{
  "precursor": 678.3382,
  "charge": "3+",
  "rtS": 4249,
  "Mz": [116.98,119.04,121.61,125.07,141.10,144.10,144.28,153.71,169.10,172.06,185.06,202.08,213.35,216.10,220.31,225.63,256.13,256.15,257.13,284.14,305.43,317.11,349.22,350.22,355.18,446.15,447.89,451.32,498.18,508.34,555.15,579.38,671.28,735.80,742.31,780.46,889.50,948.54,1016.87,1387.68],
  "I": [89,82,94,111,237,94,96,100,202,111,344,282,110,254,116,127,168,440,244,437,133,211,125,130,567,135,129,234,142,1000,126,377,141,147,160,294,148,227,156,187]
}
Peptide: NSDPWAASQQPASNAGK[+304.2071] 0.99
Modifications: a TMTpro tag on K17; Calculated monoisotopic mass: 2031.9935 Da; Precursor error: -0.3 ppm; Bond coverage: 9 of 16; Taxon: Mus musculus; Order not shown by the fragments: N1-S2, P4-A6, S8-Q10, P11-A12, S13-N14
Peak assignments: 185.06 (b2-NH3); 202.08 (b2); 256.13 (int. PAS); 317.11 (b3); 355.18 (int. PWA); 451.32 (y1); 508.34 (y2); 579.38 (y3); 671.28 (b6); 742.31 (b7); 780.46 (y5); 948.54 (y7)

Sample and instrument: Sample from Mus musculus. Sample details: strain: Ts65Dn x B6C3F1 offspring; material: cerebral cortex synaptic fraction; extract: Triton-insoluble synaptic fraction. Digest: trypsin. Instrument = Orbitrap Fusion.